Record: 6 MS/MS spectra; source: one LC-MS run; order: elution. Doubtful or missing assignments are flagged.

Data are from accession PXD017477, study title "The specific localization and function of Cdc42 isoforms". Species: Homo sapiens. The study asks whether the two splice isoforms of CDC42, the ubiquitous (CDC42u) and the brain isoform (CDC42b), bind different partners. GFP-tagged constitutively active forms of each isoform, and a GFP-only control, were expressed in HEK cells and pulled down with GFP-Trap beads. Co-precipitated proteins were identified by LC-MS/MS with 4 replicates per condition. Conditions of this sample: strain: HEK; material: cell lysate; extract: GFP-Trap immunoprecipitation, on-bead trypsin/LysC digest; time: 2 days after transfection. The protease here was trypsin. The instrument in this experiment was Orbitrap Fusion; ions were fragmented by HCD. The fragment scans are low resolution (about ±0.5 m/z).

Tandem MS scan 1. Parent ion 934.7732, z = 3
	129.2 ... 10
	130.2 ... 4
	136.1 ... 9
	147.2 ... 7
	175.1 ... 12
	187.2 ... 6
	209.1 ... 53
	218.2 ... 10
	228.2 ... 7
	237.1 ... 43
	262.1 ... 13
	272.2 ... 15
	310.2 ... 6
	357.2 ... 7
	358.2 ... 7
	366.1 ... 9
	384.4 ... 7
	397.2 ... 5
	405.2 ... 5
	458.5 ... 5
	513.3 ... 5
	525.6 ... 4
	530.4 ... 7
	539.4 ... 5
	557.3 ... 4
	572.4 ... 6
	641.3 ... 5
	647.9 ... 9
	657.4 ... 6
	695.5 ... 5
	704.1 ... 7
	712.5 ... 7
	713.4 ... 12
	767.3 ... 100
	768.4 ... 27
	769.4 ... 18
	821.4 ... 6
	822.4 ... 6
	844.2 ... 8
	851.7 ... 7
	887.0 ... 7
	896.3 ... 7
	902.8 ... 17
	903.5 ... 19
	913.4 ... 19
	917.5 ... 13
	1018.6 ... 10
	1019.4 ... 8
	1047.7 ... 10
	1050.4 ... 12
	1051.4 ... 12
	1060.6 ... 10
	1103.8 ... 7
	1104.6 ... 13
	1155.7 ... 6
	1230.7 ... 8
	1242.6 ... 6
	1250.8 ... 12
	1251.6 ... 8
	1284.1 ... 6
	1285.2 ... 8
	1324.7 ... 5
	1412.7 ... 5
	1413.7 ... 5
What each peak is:
175.1 → y1
262.1 → y2
767.3 → y6
1284.1 → y22 2+
237.1 → b2
513.3 → b4
641.3 → b5
913.4 → b8
1050.4 → b9
647.9 → b11 2+
1018.6 → b18 2+
366.1 → b3-H2O
896.3 → b8-NH3
209.1 → a2
768.4 → y6 isotope
Proposed sequence: HVFEQASNHPFLVGLHSC[+31.9898]FQTESR, probability 40%
Measured neutral mass: 2801.298 Da

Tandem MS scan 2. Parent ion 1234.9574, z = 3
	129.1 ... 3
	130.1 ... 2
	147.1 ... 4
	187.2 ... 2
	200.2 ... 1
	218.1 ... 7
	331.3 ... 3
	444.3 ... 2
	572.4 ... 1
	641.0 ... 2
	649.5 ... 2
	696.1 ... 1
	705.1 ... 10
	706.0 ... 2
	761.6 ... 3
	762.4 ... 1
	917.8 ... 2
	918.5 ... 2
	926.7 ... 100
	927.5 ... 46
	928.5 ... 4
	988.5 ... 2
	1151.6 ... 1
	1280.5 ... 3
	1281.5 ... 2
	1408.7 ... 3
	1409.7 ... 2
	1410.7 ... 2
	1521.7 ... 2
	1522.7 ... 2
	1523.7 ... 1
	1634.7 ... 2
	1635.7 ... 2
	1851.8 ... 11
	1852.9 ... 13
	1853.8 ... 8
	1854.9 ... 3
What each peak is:
147.1 → y1
331.3 → y6 2+
705.1 → b12 2+
1280.5 → b22 2+
1521.7 → b26 2+
129.1 → y1-H2O
Proposed sequence: QEDAEEYLGFILN(+0.98)GLHEEMLNLKKLLSPSNEK, probability 50%
Measured neutral mass: 3701.850 Da

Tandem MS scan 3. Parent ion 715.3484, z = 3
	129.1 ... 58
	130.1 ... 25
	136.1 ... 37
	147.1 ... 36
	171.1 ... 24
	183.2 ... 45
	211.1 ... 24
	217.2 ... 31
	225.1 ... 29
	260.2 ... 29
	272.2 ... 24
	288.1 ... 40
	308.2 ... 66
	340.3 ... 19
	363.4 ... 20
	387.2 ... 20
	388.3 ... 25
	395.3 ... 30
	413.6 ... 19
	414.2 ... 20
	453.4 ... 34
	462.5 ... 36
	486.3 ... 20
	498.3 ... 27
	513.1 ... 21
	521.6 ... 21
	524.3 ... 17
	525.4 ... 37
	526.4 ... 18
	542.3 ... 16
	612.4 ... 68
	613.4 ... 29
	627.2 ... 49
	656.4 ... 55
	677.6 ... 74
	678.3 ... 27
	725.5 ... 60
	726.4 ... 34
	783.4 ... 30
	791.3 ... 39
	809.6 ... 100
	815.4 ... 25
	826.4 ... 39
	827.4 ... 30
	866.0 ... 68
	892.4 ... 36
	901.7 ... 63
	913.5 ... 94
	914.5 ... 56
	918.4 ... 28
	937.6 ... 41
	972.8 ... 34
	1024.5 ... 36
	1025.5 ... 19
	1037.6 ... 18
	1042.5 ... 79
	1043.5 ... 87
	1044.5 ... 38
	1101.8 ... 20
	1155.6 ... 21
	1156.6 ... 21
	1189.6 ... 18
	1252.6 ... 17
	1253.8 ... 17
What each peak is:
147.1 → y1
260.2 → y2
388.3 → y3
525.4 → y4
612.4 → y5
725.5 → y6
363.4 → y6 2+
913.5 → y8
1042.5 → y9
1155.6 → y10
1252.6 → y11
627.2 → y11 2+
677.6 → y12 2+
171.1 → b2
308.2 → b3
395.3 → b4
542.3 → b5
656.4 → b6
791.3 → b7
892.4 → b8
129.1 → y1-H2O
524.3 → b5-H2O
486.3 → b9-H2O 2+
613.4 → y5 isotope
726.4 → y6 isotope
914.5 → y8 isotope
1253.8 → y11 isotope
Proposed sequence: VAHSFNC[+31.9898]TPIEGMLSHQLK, probability 40%
Measured neutral mass: 2143.023 Da

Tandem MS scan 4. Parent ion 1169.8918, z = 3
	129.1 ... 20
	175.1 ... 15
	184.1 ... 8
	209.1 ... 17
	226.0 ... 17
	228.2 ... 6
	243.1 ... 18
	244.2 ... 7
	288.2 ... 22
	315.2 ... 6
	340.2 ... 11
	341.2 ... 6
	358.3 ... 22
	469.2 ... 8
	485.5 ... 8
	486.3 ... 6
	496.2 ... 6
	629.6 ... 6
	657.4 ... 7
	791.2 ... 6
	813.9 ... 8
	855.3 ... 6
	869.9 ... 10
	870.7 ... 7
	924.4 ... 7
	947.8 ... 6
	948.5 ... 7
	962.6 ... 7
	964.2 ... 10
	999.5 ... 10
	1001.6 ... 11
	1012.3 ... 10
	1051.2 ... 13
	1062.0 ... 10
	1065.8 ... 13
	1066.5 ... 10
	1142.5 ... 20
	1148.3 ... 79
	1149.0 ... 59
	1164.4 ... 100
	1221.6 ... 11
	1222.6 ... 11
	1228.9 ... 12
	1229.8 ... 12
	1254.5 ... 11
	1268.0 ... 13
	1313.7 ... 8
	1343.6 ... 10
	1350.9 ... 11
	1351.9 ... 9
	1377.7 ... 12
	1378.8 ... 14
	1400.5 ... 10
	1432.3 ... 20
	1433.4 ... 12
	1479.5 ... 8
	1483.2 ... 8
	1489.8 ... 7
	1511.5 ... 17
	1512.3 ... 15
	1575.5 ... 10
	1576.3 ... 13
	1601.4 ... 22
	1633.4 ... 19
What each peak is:
924.4 → y7
1313.7 → y10
657.4 → y10 2+
870.7 → y14 2+
1221.6 → y21 2+
1350.9 → y24 2+
1400.5 → y25 2+
209.1 → b2
1066.5 → b11
129.1 → y1-H2O
962.6 → y16-H2O 2+
496.2 → a5
Proposed sequence: AHSPMIAVGSDDSSPNAMAKVQIFEYNENTRK, probability 80%
Measured neutral mass: 3506.654 Da

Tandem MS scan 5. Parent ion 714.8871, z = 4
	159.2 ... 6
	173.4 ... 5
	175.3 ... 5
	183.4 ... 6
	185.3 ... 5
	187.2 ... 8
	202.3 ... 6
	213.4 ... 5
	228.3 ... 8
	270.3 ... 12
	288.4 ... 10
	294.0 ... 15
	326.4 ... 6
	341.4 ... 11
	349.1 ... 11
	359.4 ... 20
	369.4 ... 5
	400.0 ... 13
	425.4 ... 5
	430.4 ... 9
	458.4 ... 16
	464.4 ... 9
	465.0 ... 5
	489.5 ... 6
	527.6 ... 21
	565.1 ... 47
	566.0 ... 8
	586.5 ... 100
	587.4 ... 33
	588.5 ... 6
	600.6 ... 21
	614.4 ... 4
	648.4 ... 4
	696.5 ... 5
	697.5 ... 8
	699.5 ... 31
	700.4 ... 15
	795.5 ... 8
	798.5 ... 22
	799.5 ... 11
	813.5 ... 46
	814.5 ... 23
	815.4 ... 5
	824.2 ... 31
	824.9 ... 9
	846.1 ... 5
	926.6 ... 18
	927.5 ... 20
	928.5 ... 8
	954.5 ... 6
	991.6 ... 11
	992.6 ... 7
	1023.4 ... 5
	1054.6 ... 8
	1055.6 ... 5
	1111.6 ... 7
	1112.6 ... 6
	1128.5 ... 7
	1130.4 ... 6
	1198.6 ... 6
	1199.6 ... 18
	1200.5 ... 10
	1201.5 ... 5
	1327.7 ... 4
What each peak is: no ion series assigned
Proposed sequence: unidentified
Measured neutral mass: 2855.519 Da

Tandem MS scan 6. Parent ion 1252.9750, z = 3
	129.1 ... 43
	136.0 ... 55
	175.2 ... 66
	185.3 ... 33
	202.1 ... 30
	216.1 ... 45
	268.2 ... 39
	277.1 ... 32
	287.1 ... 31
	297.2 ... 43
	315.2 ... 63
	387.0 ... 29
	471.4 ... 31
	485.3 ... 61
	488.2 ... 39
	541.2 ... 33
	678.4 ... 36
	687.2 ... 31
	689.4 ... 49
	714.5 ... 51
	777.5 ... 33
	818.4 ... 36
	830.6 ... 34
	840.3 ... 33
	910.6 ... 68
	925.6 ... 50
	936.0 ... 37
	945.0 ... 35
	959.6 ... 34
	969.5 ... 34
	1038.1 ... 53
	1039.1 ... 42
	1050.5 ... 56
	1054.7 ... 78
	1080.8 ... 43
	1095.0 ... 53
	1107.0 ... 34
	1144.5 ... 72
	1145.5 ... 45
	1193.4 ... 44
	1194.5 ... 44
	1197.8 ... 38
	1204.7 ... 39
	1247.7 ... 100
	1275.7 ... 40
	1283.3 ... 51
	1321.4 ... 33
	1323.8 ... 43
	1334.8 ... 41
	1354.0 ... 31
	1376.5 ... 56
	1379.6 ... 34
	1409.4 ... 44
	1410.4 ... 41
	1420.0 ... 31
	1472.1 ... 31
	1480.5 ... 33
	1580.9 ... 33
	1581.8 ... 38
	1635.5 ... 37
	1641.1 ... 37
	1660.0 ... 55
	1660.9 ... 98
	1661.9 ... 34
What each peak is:
488.2 → y4
1193.4 → y10
959.6 → y16 2+
202.1 → b2
315.2 → b3
541.2 → b5
1095.0 → b20 2+
1144.5 → b21 2+
1635.5 → b29 2+
129.1 → y1-H2O
287.1 → a3
Proposed sequence: NSLPELSRVEANSTLLN(+0.98)VHIVFEGEKEFDQNVK, probability 15%; or NSLPELSRVEANSTLLNVHIVFEGEKEFDQNVK picked at isotope +1, probability 10%; or NSLPELSRVEANSTLLNVHIVFEGEKEFDQ(+0.98)NVK, probability 10%; or NSLPELSRVEANSTLLNVHIVFEGEKEFDQN(+0.98)VK, probability 5%
Measured neutral mass: 3755.903 Da